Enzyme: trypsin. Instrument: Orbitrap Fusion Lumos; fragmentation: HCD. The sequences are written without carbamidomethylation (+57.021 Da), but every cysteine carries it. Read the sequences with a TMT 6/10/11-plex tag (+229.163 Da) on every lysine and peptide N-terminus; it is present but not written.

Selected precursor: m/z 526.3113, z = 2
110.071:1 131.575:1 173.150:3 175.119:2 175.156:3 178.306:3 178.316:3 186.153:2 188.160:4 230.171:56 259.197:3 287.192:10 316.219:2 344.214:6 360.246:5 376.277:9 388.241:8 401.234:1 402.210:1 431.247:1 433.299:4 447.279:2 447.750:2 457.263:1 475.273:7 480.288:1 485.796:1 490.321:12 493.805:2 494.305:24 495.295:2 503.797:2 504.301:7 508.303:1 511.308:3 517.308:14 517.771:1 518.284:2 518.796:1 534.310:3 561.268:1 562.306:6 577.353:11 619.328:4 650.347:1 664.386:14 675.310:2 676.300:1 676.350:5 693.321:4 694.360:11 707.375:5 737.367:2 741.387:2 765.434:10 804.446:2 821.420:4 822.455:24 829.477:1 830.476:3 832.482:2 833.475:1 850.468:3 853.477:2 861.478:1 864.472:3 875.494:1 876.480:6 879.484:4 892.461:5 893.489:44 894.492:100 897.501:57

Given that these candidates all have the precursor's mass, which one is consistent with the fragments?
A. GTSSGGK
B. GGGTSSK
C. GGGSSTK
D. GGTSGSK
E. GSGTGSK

The answer is GTSSGGK, option A. b and y ions matched to peaks: 12 for A, 6 for B, 6 for C, 5 for D and 5 for E.

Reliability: 0.99
Fragment ions: y1 (376.277) | y2 (433.299) | y3 (490.321) | y4 (577.353) | y5 (664.386) | y6 (765.434) | b1 (287.192) | b2 (388.241) | b3 (475.273) | b4 (562.306) | b5 (619.328) | b6 (676.350) | b3-H2O (457.263) | a1 (259.197) | a2 (360.246) | a3 (447.279) | a4 (534.310) | precursor-H2O²⁺ (517.308) | whole tag (230.171)